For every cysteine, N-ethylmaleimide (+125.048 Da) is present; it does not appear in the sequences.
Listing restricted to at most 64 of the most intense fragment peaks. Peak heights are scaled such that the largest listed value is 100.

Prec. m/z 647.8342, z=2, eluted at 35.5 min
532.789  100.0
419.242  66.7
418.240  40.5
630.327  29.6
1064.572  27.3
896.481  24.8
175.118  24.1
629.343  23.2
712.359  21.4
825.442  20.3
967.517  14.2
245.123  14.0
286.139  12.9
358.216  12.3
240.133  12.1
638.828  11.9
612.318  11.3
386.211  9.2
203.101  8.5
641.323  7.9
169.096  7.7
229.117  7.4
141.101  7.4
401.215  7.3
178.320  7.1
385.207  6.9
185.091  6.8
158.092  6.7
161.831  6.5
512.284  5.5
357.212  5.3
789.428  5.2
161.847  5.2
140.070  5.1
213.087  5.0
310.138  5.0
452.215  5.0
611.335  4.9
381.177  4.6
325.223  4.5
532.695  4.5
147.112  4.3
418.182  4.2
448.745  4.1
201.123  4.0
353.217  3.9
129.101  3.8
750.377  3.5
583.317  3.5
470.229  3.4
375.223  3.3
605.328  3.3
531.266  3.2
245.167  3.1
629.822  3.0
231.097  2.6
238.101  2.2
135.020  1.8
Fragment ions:
147.11: y1
375.22: y3
512.28: y4
641.32: y5
712.36: y6
825.44: y7
896.48: y8
448.75: y8^2
967.52: y9
1064.57: y10
532.79: y10^2
231.10: b2
470.23: b5
129.10: y1-H2O
357.21: y3-H2O
213.09: b2-H2O
310.14: b3-H2O
381.18: b4-H2O
452.22: b5-H2O
203.10: a2
638.83: prec-H2O^2
141.10: int PA-CO
169.10: int PA
201.12: int VE-CO
229.12: int VE
240.13: int PAA
353.22: int PAAL
385.21: int ALAE
Best hit: ETPAALAEHVEK
Confidence: 0.99
Molecular formula: C56H91N15O20; Calculated monoisotopic mass: 1293.6565 Da; Precursor error: -2.0 ppm; Share of listed intensity explained: 50%; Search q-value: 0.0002; Measured neutral mass: 1293.654 Da; Residues whose order the peaks leave open: E1-T2, V10-E11

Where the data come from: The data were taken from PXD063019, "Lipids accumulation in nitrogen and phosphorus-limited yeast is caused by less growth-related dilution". The study's record names Yarrowia lipolytica and Rhodotorula toruloides. The sample: strain: IFO0880; material: cells; method: label-free data-dependent acquisition, Orbitrap Fusion Lumos. Protein cleavage by trypsin. For these spectra the fragmentation method was HCD.